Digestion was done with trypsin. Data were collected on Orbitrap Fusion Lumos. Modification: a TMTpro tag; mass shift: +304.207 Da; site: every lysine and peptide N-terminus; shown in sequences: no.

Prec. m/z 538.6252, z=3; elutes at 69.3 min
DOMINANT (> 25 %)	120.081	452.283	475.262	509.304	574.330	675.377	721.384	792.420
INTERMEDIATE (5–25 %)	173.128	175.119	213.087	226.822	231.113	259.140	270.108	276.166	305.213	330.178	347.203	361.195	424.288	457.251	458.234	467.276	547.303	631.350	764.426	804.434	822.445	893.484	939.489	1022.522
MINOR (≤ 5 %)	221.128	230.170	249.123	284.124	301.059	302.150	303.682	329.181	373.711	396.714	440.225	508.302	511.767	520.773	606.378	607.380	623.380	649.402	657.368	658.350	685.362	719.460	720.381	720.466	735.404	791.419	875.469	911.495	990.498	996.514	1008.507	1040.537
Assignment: FGPDAFTVQATR [0.99]
Elemental formula: C67[13C]7H113N17[15N]2O21 | Calculated monoisotopic mass: 1612.8534 Da | Bonds covered: 11 of 11 | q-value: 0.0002 | Order not shown by the fragments: none
Annotation: 175.119 [y1], 276.166 [y2], 347.203 [y3], 475.262 [y4], 574.330 [y5], 675.377 [y6], 822.445 [y7], 893.484 [y8], 1008.507 [y9], 452.283 [b1], 509.304 [b2], 721.384 [b4], 792.420 [b5], 939.489 [b6], 1040.537 [b7], 259.140 [y2-17], 330.178 [y3-17], 457.251 [y4-18], 458.234 [y4-17], 657.368 [y6-18], 658.350 [y6-17], 804.434 [y7-18], 875.469 [y8-18], 990.498 [y9-18], 1022.522 [b7-18], 424.288 [a1], 764.426 [a5], 911.495 [a6], 213.087 [int(PD)], 221.128 [int(FT-28)], 231.113 [int(FT-18)], 249.123 [int(FT)], 270.108 [int(GPD)], 284.124 [int(PDA)], 329.181 [int(TVQ)], 120.081 [imm(F)], 305.213 [tag ion]